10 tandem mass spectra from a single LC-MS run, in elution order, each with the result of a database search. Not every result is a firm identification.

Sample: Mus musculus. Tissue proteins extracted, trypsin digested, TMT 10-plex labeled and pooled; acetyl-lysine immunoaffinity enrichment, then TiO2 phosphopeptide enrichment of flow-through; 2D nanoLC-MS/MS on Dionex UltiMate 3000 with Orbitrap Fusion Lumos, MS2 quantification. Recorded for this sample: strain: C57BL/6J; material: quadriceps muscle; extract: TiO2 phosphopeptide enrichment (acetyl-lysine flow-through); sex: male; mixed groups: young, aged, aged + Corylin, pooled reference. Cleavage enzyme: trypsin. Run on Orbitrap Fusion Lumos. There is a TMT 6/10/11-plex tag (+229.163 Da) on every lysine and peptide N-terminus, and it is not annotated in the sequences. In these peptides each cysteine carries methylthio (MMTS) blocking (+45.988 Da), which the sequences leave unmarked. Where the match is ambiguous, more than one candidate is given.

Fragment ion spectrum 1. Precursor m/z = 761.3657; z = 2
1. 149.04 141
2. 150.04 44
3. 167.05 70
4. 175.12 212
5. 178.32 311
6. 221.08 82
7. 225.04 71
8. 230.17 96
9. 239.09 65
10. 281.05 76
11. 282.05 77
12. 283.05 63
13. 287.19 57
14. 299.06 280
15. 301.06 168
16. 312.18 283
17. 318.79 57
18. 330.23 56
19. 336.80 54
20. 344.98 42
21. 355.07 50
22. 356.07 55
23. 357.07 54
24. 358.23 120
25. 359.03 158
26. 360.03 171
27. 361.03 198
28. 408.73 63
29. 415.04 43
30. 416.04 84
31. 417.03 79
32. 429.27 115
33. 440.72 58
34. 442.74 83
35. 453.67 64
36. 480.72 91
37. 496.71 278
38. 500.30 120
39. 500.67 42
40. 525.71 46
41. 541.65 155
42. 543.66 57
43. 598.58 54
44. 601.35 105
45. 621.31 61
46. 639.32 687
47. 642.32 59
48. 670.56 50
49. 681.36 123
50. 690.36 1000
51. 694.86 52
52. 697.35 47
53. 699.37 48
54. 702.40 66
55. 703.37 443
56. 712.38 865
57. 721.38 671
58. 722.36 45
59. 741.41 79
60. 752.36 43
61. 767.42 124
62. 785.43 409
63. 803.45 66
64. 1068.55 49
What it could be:
- GAAATTT[+79.9663]PTEHR, fairly confident, 95%
PTMs: phosphorylation on T7
Molecular formula: C57[13C]4H102N18[15N]O24P
Cleavages seen: 9 of 11
Protein: Serine/threonine-protein kinase WNK1 (Wnk1, P83741)
Residues whose order the peaks leave open: P8-E10
Ion assignments:
| m/z | ion |
|---|---|
| 175.12 | y(1) |
| 312.18 | y(2) |
| 639.32 | y(5) |
| 287.19 | b(1) |
| 358.23 | b(2) |
| 429.27 | b(3) |
| 500.30 | b(4) |
| 601.35 | b(5) |
| 702.40 | b(6) |
| 621.31 | y(5)-H2O |
| 722.36 | y(6)-H3PO4 |
| 785.43 | b(7)-H3PO4 |
| 330.23 | a(2) |
| 712.38 | precursor-H3PO4++ |
| 752.36 | precursor-H2O++ |
| 230.17 | cleaved tag |

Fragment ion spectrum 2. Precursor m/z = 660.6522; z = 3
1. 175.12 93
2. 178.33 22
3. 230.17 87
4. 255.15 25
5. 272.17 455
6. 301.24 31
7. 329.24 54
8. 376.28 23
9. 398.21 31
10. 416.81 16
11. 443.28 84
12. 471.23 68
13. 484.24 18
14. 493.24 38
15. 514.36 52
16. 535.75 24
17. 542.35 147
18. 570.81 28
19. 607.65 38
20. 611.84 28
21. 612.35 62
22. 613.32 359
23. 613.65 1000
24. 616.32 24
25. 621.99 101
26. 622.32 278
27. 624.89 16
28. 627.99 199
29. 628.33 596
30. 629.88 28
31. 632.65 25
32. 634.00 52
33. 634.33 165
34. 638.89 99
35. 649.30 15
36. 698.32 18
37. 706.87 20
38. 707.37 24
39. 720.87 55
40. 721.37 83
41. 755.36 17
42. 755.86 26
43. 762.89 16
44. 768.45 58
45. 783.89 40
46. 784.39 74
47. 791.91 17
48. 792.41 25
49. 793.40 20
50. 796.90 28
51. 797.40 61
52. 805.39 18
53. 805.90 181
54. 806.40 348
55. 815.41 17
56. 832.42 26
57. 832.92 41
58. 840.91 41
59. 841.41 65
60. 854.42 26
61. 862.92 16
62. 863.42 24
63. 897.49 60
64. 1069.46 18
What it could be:
- VNVPEESRNGETS[+79.9663]PR, confident, 98%
PTMs: phosphorylation on S13
Molecular formula: C75[13C]4H132N24[15N]O32P
Cleavages seen: 9 of 14
Protein: Gamma-adducin (Add3, Q9QYB5)
Residues whose order the peaks leave open: P4-E5, S7-R8, N9-E11, T12-S13
Ion assignments:
| m/z | ion |
|---|---|
| 175.12 | y(1) |
| 272.17 | y(2) |
| 329.24 | b(1) |
| 443.28 | b(2) |
| 542.35 | b(3) |
| 768.45 | b(5) |
| 897.49 | b(6) |
| 570.81 | b(8)++ |
| 720.87 | b(11)++ |
| 255.15 | y(2)-NH3 |
| 493.24 | y(9)-H3PO4++ |
| 805.90 | b(13)-H3PO4++ |
| 854.42 | b(14)-H3PO4++ |
| 301.24 | a(1) |
| 514.36 | a(3) |
| 627.99 | precursor-H3PO4+++ |
| 230.17 | cleaved tag |
| 721.37 | b(11)++ isotope |
| 806.40 | b(13)-H3PO4++ isotope |

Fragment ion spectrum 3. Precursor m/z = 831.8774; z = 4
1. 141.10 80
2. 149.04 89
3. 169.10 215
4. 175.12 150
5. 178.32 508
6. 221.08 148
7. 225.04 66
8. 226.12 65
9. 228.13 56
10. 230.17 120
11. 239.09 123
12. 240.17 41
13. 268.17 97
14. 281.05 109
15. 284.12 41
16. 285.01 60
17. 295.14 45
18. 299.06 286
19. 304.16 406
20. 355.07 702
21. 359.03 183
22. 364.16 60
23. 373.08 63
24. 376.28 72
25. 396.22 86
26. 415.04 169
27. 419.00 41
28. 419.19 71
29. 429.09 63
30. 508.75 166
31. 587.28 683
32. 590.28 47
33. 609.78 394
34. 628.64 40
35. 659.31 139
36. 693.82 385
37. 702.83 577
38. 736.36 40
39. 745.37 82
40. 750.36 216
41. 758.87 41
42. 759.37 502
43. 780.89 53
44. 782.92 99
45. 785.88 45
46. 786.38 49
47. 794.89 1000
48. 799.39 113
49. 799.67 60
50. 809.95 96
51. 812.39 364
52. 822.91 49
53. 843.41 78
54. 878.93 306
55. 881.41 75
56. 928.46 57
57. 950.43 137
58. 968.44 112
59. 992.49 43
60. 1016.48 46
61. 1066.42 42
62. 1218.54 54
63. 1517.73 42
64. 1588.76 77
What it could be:
- EARGEEDSDVSLAPAVQQM[+15.9949]SS[+79.9663]PQPADER, fairly confident, 90%
- EARGEEDSDVSLAPAVQQM[+15.9949]S[+79.9663]SPQPADER, doubtful, 5%
Localization is not certain.
PTMs: oxidation on M19 and phosphorylation on S21
Molecular formula: C129[13C]4H216N38[15N]O56PS
Cleavages seen: 16 of 27
Protein: RNA-binding protein 20 (Rbm20, Q3UQS8)
Residues whose order the peaks leave open: E1-D7, S8-D9, Q18-M19, S20-S21, P22-Q23, P24-A25
Ion assignments (first sequence):
| m/z | ion |
|---|---|
| 175.12 | y(1) |
| 304.16 | y(2) |
| 419.19 | y(3) |
| 587.28 | y(5) |
| 812.39 | y(7) |
| 1066.42 | y(9) |
| 1016.48 | b(7) |
| 508.75 | b(7)++ |
| 1218.54 | b(9) |
| 609.78 | b(9)++ |
| 659.31 | b(10)++ |
| 702.83 | b(11)++ |
| 1517.73 | b(12) |
| 759.37 | b(12)++ |
| 1588.76 | b(13) |
| 794.89 | b(13)++ |
| 843.41 | b(14)++ |
| 878.93 | b(15)++ |
| 928.46 | b(16)++ |
| 992.49 | b(17)++ |
| 881.41 | y(8)-H3PO4 |
| 968.44 | y(9)-H3PO4 |
| 693.82 | b(11)-H2O++ |
| 750.36 | b(12)-H2O++ |
| 785.88 | b(13)-H2O++ |
| 141.10 | internal AP-CO |
| 169.10 | internal AP |
| 226.12 | internal PQ |
| 228.13 | internal VQ |
| 268.17 | internal PAV |
| 284.12 | internal PAD |
| 396.22 | internal PAVQ |
| 230.17 | cleaved tag |
| 786.38 | b(13)-H2O++ isotope |

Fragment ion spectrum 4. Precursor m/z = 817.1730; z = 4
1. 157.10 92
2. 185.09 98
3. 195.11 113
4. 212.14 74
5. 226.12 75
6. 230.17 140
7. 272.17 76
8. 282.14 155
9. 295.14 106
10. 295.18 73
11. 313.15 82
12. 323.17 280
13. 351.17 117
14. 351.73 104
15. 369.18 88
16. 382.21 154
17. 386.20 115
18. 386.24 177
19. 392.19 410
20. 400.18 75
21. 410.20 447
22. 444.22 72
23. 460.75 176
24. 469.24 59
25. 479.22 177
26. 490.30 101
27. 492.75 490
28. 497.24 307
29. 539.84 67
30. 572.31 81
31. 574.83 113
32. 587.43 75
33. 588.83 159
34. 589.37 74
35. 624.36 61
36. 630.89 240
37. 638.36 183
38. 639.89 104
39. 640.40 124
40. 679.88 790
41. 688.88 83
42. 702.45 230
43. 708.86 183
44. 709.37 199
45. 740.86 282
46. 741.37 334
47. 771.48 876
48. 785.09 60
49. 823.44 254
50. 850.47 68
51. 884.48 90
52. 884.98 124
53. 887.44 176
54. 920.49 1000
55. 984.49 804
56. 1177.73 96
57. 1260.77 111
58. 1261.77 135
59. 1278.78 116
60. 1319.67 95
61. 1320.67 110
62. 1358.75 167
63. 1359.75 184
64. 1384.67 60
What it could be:
- KDS[+79.9663]PPLVTPPQSPPSSQPPAM[+15.9949]TQAPR, fairly confident, 90%
PTMs: phosphorylation on S3 and oxidation on M21
Molecular formula: C134[13C]8H232N35[15N]2O46PS
Cleavages seen: 10 of 25
Protein: Smoothelin-like protein 2 (Smtnl2, Q8CI12)
Residues whose order the peaks leave open: S3-L6, P9-S12, P13-Q17, P19-M21, T22-A24, P25-R26
Ion assignments:
| m/z | ion |
|---|---|
| 272.17 | y(2) |
| 572.31 | y(5) |
| 887.44 | y(8) |
| 444.22 | y(8)++ |
| 984.49 | y(9) |
| 492.75 | y(9)++ |
| 740.86 | y(14)++ |
| 587.43 | b(1) |
| 702.45 | b(2) |
| 351.73 | b(2)++ |
| 588.83 | b(6)++ |
| 638.36 | b(7)++ |
| 688.88 | b(8)++ |
| 823.44 | y(8)-CH4SO |
| 920.49 | y(9)-CH4SO |
| 460.75 | y(9)-CH4SO++ |
| 1319.67 | y(13)-CH4SO |
| 708.86 | y(14)-CH4SO++ |
| 771.48 | b(3)-H3PO4 |
| 386.24 | b(3)-H3PO4++ |
| 539.84 | b(6)-H3PO4++ |
| 1177.73 | b(7)-H3PO4 |
| 589.37 | b(7)-H3PO4++ |
| 1278.78 | b(8)-H3PO4 |
| 1358.75 | b(8)-H2O |
| 639.89 | b(8)-H3PO4++ |
| 679.88 | b(8)-H2O++ |
| 884.48 | b(12)-H2O++ |
| 157.10 | internal SP-CO |
| 185.09 | internal SP |
| 195.11 | internal PP |
| 226.12 | internal PQ |
| 282.14 | internal SPP |
| 295.14 | internal PQS-H2O |
| 313.15 | internal PQS |
| 323.17 | internal PPQ |
| 369.18 | internal SPPS |
| 400.18 | internal PSSQ |
| 410.20 | internal PPQS |
| 497.24 | internal PPSSQ |
| 230.17 | cleaved tag |
| 640.40 | b(8)-H3PO4++ isotope |
| 709.37 | y(14)-CH4SO++ isotope |
| 741.37 | y(14)++ isotope |
| 884.98 | b(12)-H2O++ isotope |
| 1320.67 | y(13)-CH4SO isotope |
| 1359.75 | b(8)-H2O isotope |

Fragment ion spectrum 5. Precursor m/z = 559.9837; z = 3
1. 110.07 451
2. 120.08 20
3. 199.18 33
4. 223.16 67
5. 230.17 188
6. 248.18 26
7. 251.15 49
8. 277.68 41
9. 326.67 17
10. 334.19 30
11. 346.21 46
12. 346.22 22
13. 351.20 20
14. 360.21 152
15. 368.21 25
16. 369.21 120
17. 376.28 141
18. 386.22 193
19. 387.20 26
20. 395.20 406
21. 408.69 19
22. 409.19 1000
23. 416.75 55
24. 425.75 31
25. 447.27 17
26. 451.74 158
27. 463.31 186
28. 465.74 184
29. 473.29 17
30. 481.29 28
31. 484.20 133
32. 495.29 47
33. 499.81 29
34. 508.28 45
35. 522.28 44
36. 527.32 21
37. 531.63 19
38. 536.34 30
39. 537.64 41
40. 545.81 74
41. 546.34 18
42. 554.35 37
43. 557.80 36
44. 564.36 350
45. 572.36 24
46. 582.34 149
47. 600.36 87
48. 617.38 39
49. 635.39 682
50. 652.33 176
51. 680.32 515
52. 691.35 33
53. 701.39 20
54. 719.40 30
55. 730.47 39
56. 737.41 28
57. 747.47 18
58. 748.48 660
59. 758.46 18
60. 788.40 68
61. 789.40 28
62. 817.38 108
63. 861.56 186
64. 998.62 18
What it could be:
- SS[+79.9663]PVHIIATSK, tentative, 55%
- S[+79.9663]SPVHIIATSK, tentative, 40%
Localization is not certain.
Protein: HMG box-containing protein 1 (Hbp1, Q8R316)
Ion assignments (first sequence):
| m/z | ion |
|---|---|
| 376.28 | y(1) |
| 463.31 | y(2) |
| 564.36 | y(3) |
| 635.39 | y(4) |
| 748.48 | y(5) |
| 861.56 | y(6) |
| 998.62 | y(7) |
| 499.81 | y(7)++ |
| 484.20 | b(2) |
| 680.32 | b(4) |
| 817.38 | b(5) |
| 409.19 | b(5)++ |
| 465.74 | b(6)++ |
| 522.28 | b(7)++ |
| 557.80 | b(8)++ |
| 223.16 | y(2)-H2O++ |
| 546.34 | y(3)-H2O |
| 617.38 | y(4)-H2O |
| 730.47 | y(5)-H2O |
| 386.22 | b(2)-H3PO4 |
| 582.34 | b(4)-H3PO4 |
| 719.40 | b(5)-H3PO4 |
| 360.21 | b(5)-H3PO4++ |
| 416.75 | b(6)-H3PO4++ |
| 473.29 | b(7)-H3PO4++ |
| 652.33 | a(4) |
| 527.32 | precursor-H3PO4+++ |
| 251.15 | internal HI |
| 334.19 | internal PVH |
| 447.27 | internal PVHI |
| 110.07 | imm(H) |
| 230.17 | cleaved tag |

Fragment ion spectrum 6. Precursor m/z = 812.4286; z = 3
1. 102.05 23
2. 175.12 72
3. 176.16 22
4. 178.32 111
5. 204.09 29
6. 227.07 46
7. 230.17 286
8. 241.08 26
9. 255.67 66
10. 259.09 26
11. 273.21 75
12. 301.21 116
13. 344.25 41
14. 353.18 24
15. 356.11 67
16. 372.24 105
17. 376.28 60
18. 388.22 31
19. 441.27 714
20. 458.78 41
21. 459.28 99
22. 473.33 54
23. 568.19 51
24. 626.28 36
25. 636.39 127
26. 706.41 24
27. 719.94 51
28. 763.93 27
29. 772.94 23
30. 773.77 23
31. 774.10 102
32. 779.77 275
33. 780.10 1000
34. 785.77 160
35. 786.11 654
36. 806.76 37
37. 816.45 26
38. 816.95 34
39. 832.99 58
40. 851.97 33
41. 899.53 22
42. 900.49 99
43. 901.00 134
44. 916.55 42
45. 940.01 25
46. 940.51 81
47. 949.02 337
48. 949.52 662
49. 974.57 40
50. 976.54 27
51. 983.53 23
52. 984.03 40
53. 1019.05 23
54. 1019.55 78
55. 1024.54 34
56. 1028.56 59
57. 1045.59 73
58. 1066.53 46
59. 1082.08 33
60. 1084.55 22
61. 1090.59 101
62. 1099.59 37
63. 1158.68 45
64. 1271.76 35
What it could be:
- AAS[+79.9663]PPASASDLIEQQQKR, confident, 99%
PTMs: phosphorylation on S3
Molecular formula: C95[13C]8H174N27[15N]2O36P
Cleavages seen: 12 of 17
Protein: Striatin-interacting protein 1 (Strip1, Q8C079)
Residues whose order the peaks leave open: A8-D10, Q14-K17
Ion assignments:
| m/z | ion |
|---|---|
| 175.12 | y(1) |
| 916.55 | y(5) |
| 458.78 | y(5)++ |
| 1045.59 | y(6) |
| 1158.68 | y(7) |
| 1271.76 | y(8) |
| 636.39 | y(8)++ |
| 772.94 | y(11)++ |
| 816.45 | y(12)++ |
| 851.97 | y(13)++ |
| 900.49 | y(14)++ |
| 949.02 | y(15)++ |
| 301.21 | b(1) |
| 372.24 | b(2) |
| 899.53 | y(5)-NH3 |
| 1028.56 | y(6)-NH3 |
| 763.93 | y(11)-H2O++ |
| 940.01 | y(15)-H2O++ |
| 940.51 | y(15)-NH3++ |
| 983.53 | y(16)-H3PO4++ |
| 1019.05 | y(17)-H3PO4++ |
| 441.27 | b(3)-H3PO4 |
| 706.41 | b(6)-H3PO4 |
| 1066.53 | b(10)-H3PO4 |
| 273.21 | a(1) |
| 344.25 | a(2) |
| 779.77 | precursor-H3PO4+++ |
| 806.76 | precursor-NH3+++ |
| 353.18 | internal PPAS |
| 102.05 | imm(E) |
| 230.17 | cleaved tag |
| 816.95 | y(12)++ isotope |
| 901.00 | y(14)++ isotope |
| 949.52 | y(15)++ isotope |
| 984.03 | y(16)-H3PO4++ isotope |

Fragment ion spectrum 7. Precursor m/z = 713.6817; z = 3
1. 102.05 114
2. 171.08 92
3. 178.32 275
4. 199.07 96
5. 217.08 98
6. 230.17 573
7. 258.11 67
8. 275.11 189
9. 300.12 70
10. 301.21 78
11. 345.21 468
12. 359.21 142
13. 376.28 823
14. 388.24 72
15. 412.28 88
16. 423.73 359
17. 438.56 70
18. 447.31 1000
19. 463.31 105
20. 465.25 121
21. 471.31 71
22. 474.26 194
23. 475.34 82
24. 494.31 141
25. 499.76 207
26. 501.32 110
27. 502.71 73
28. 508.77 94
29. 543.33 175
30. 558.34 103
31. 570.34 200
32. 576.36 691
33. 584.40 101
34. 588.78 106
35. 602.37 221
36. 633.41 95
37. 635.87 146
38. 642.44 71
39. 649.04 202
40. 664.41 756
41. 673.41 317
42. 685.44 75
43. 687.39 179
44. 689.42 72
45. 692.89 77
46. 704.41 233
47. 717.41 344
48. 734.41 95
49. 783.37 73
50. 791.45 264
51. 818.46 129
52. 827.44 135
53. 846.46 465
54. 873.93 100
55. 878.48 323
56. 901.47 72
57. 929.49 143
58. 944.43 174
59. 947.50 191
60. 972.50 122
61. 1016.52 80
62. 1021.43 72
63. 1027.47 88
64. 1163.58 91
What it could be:
- ASLS[+79.9663]FETSESSQEAK, confident, 99%
PTMs: phosphorylation on S4
Molecular formula: C82[13C]8H146N19[15N]2O36P
Cleavages seen: 10 of 14
Protein: Inositol hexakisphosphate kinase 1 (Ip6k1, Q6PD10)
Residues whose order the peaks leave open: S4-E6, T7-E9
Ion assignments:
| m/z | ion |
|---|---|
| 376.28 | y(1) |
| 447.31 | y(2) |
| 576.36 | y(3) |
| 704.41 | y(4) |
| 791.45 | y(5) |
| 878.48 | y(6) |
| 301.21 | b(1) |
| 388.24 | b(2) |
| 501.32 | b(3) |
| 944.43 | b(6) |
| 558.34 | y(3)-H2O |
| 687.39 | y(4)-NH3 |
| 570.34 | b(4)-H3PO4 |
| 717.41 | b(5)-H3PO4 |
| 846.46 | b(6)-H3PO4 |
| 947.50 | b(7)-H3PO4 |
| 1027.47 | b(7)-H2O |
| 1163.58 | b(9)-H3PO4 |
| 199.07 | internal SE-H2O |
| 217.08 | internal SE |
| 258.11 | internal QE |
| 102.05 | imm(E) |
| 230.17 | cleaved tag |

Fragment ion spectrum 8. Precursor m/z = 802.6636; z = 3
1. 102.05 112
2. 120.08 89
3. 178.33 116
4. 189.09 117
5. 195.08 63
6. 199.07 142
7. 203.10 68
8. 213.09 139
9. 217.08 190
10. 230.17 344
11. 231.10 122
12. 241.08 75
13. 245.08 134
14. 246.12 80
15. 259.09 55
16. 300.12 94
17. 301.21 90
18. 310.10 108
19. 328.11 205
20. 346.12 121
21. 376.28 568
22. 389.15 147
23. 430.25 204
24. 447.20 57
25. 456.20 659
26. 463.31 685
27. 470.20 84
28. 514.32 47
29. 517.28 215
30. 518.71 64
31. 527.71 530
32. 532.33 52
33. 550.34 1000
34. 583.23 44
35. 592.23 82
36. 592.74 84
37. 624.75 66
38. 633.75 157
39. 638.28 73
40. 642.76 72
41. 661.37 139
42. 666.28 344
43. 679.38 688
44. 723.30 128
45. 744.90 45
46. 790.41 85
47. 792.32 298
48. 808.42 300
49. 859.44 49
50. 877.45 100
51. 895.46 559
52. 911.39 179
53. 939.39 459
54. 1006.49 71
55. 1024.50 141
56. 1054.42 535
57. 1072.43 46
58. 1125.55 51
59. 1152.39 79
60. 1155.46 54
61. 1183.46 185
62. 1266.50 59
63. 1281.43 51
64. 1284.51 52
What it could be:
- AESCGS[+79.9663]FDETESEESSK, confident, 99%
PTMs: phosphorylation on S6
Molecular formula: C88[13C]8H151N20[15N]2O43PS2
Cleavages seen: 14 of 16
Protein: Sorting nexin-24 (Snx24, Q9CRB0)
Residues whose order the peaks leave open: S6-D8
Ion assignments:
| m/z | ion |
|---|---|
| 376.28 | y(1) |
| 463.31 | y(2) |
| 550.34 | y(3) |
| 679.38 | y(4) |
| 808.42 | y(5) |
| 895.46 | y(6) |
| 1024.50 | y(7) |
| 1125.55 | y(8) |
| 301.21 | b(1) |
| 430.25 | b(2) |
| 517.28 | b(3) |
| 666.28 | b(4) |
| 723.30 | b(5) |
| 1152.39 | b(8) |
| 1281.43 | b(9) |
| 532.33 | y(3)-H2O |
| 661.37 | y(4)-H2O |
| 790.41 | y(5)-H2O |
| 877.45 | y(6)-H2O |
| 1006.49 | y(7)-H2O |
| 792.32 | b(6)-H3PO4 |
| 939.39 | b(7)-H3PO4 |
| 1054.42 | b(8)-H3PO4 |
| 1183.46 | b(9)-H3PO4 |
| 1284.51 | b(10)-H3PO4 |
| 638.28 | a(4) |
| 189.09 | internal ES-CO |
| 199.07 | internal ES-H2O |
| 203.10 | internal ET-CO |
| 213.09 | internal ET-H2O |
| 217.08 | internal ES |
| 231.10 | internal ET |
| 241.08 | internal EE-H2O |
| 245.08 | internal DE |
| 259.09 | internal EE |
| 328.11 | internal DET-H2O |
| 346.12 | internal DET |
| 102.05 | imm(E) |
| 120.08 | imm(F) |
| 230.17 | cleaved tag |

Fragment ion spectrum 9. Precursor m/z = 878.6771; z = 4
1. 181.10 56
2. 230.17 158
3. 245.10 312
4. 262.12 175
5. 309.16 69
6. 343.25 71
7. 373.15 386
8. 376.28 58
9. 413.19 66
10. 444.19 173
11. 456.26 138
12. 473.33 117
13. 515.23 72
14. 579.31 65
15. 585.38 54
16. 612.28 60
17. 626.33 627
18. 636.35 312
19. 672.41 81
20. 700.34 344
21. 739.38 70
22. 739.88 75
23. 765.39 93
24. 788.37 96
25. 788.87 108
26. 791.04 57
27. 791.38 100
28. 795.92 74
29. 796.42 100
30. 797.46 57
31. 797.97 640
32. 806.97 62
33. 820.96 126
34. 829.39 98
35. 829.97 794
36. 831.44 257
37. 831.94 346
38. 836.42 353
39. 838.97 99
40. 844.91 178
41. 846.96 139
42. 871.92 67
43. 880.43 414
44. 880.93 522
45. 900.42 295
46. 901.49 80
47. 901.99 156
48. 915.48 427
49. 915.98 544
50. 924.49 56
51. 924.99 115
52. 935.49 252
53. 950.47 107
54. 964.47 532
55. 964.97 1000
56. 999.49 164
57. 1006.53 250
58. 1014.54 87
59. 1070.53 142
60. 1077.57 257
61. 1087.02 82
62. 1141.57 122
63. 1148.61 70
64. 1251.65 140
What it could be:
- LGAEEERPGT[+79.9663]PELAPAPM[+15.9949]QAAAVAEPM[+15.9949]PSPR, fairly confident, 90%
PTMs: phosphorylation on T10, oxidation on M18 and oxidation on M27
Molecular formula: C144[13C]4H241N39[15N]O52PS2
Cleavages seen: 13 of 30
Protein: SH3 and multiple ankyrin repeat domains protein 3 (Shank3, Q4ACU6)
Residues whose order the peaks leave open: G2-R7, P8-E12, P15-A16, P17-A20, P26-M27, P28-R31
Ion assignments:
| m/z | ion |
|---|---|
| 456.26 | y(4) |
| 700.34 | y(6) |
| 829.39 | y(7) |
| 900.42 | y(8) |
| 999.49 | y(9) |
| 1070.53 | y(10) |
| 1141.57 | y(11) |
| 343.25 | b(1) |
| 1014.54 | b(7) |
| 788.37 | b(12)++ |
| 844.91 | b(13)++ |
| 880.43 | b(14)++ |
| 964.47 | b(16)++ |
| 636.35 | y(6)-CH4SO |
| 765.39 | y(7)-CH4SO |
| 836.42 | y(8)-CH4SO |
| 935.49 | y(9)-CH4SO |
| 1006.53 | y(10)-CH4SO |
| 1077.57 | y(11)-CH4SO |
| 1148.61 | y(12)-CH4SO |
| 1251.65 | b(10)-H3PO4 |
| 626.33 | b(10)-H3PO4++ |
| 739.38 | b(12)-H3PO4++ |
| 795.92 | b(13)-H3PO4++ |
| 831.44 | b(14)-H3PO4++ |
| 915.48 | b(16)-H3PO4++ |
| 373.15 | internal PM[+15.9949]Q |
| 413.19 | internal PAPM[+15.9949] |
| 444.19 | internal APM[+15.9949]Q |
| 515.23 | internal PM[+15.9949]QAA |
| 579.31 | internal PELAPA |
| 612.28 | internal PAPM[+15.9949]QA |
| 230.17 | cleaved tag |
| 739.88 | b(12)-H3PO4++ isotope |
| 788.87 | b(12)++ isotope |
| 796.42 | b(13)-H3PO4++ isotope |
| 831.94 | b(14)-H3PO4++ isotope |
| 880.93 | b(14)++ isotope |
| 915.98 | b(16)-H3PO4++ isotope |
| 964.97 | b(16)++ isotope |

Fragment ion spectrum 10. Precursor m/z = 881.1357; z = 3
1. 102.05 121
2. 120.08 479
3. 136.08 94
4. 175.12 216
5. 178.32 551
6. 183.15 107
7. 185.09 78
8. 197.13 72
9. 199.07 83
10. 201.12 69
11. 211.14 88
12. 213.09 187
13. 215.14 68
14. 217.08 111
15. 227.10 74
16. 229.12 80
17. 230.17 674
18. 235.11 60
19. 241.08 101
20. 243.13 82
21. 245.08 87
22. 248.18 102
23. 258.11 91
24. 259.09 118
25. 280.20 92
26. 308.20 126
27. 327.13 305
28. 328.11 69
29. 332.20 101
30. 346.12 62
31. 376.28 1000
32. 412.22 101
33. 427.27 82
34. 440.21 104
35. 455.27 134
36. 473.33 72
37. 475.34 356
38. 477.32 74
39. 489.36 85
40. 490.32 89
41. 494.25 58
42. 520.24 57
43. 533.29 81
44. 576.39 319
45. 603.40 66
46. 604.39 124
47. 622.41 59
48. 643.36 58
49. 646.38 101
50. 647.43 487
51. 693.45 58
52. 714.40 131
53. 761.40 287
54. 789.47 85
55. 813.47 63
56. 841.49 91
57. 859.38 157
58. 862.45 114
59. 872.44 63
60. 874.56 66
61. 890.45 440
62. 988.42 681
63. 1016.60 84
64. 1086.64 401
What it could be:
- SFS[+79.9663]LDEPPLFIPDNIATVK, fairly confident, 85%
- S[+79.9663]FSLDEPPLFIPDNIATVK, doubtful, 15%
Localization is not certain.
PTMs: phosphorylation on S3
Molecular formula: C114[13C]8H192N23[15N]2O37P
Cleavages seen: 8 of 18
Protein: PHD finger protein 3 (Phf3, B2RQG2)
Residues whose order the peaks leave open: S1-D5, P7-I11, P12-D13, N14-I15
Ion assignments (first sequence):
| m/z | ion |
|---|---|
| 376.28 | y(1) |
| 475.34 | y(2) |
| 576.39 | y(3) |
| 647.43 | y(4) |
| 874.56 | y(6) |
| 1086.64 | y(8) |
| 859.38 | b(5) |
| 988.42 | b(6) |
| 533.29 | b(3)-H3PO4 |
| 646.38 | b(4)-H3PO4 |
| 761.40 | b(5)-H3PO4 |
| 890.45 | b(6)-H3PO4 |
| 183.15 | internal PL-CO |
| 185.09 | internal PD-CO |
| 201.12 | internal TV |
| 211.14 | internal PL |
| 213.09 | internal PD |
| 217.08 | internal DE-CO |
| 227.10 | internal EP |
| 229.12 | internal LD |
| 245.08 | internal DE |
| 308.20 | internal PPL |
| 327.13 | internal PDN |
| 440.21 | internal IPDN |
| 455.27 | internal PPLF |
| 102.05 | imm(E) |
| 120.08 | imm(F) |
| 230.17 | cleaved tag |